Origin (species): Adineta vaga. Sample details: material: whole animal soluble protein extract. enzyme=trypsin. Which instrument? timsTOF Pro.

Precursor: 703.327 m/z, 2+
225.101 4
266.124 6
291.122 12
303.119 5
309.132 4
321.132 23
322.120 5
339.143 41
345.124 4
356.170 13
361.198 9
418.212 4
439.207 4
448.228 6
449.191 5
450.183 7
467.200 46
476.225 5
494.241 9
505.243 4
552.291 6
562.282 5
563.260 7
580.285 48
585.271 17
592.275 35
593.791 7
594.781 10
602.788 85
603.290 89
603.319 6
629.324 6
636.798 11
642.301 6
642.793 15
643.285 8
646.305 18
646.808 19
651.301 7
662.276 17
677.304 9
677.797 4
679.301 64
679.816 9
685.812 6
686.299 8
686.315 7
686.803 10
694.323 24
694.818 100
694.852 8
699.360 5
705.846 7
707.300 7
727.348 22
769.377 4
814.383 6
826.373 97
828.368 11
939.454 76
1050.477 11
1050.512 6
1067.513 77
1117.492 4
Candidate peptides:
- NSHQLFSSSQDR | 99%
Formula: C57H88N20O22 | Monoisotopic mass: 1404.6382 Da | Neutral mass: 1404.639 Da
Ions assigned:
225.101,internal-SH
266.124,internal-HQ
321.132,b3-H2O
322.120,b3-NH3
339.143,b3
418.212,y3
439.207,a4
449.191,b4-H2O
467.200,b4
505.243,y4
552.291,a5
562.282,b5-H2O
563.260,b5-NH3
580.285,b5
592.275,y5
593.791,y10-H2O 2+
602.788,y10 2+
603.290,y10 2+ M+1
646.305,y11 2+
646.808,y11 2+ M+1
662.276,y6-NH3
679.301,y6
694.323,p-H2O 2+
694.818,p-NH3 2+
699.360,a6
727.348,b6
814.383,b7
826.373,y7
939.454,y8
1050.477,y9-NH3
1067.513,y9